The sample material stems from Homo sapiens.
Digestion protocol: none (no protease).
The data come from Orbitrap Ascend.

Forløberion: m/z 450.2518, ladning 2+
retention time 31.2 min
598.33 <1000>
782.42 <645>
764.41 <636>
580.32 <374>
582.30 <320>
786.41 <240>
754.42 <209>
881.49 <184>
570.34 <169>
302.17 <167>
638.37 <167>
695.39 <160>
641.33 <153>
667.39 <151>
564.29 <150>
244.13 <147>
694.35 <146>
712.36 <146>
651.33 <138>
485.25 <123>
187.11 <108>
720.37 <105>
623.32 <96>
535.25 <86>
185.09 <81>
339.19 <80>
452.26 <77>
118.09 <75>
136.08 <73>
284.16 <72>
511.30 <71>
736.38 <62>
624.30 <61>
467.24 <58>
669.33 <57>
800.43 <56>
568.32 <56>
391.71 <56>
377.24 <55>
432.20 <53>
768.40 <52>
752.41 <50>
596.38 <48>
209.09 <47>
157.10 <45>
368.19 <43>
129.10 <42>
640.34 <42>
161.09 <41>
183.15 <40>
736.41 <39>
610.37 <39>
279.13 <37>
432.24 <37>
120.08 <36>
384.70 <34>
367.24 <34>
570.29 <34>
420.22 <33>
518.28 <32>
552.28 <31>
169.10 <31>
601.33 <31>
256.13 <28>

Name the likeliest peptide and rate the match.
- LPRGSSPSV (confidence 99%)

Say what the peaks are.
598.33: b6; 782.42: b8; 764.41: b8-H2O; 580.32: b6-H2O; 582.30: internal PRGSSP; 786.41: y8; 754.42: a8; 570.34: a6; 302.17: y3; 695.39: b7; 667.39: a7; 485.25: internal PRGSS; 187.11: y2-H2O; 185.09: internal SP; 339.19: b7-H2O(2+); 118.09: y1; 284.16: y3-H2O; 511.30: b5; 391.71: b8(2+); 768.40: y8-H2O; 157.10: internal SP-CO; 183.15: a2; 384.70: y8-H2O(2+); 367.24: b3

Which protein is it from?
Homeobox protein TGIF2 (TGIF2, Q9GZN2), residues 105 to 113.

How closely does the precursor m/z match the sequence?
Error in ppm: +2.0 (calculated m/z 450.2509).

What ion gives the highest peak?
Assignment for m/z 598.33: b6, i.e. the first 6 residues (LPRGSS), charge 1+.

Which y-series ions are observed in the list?
y1, y3 and y8.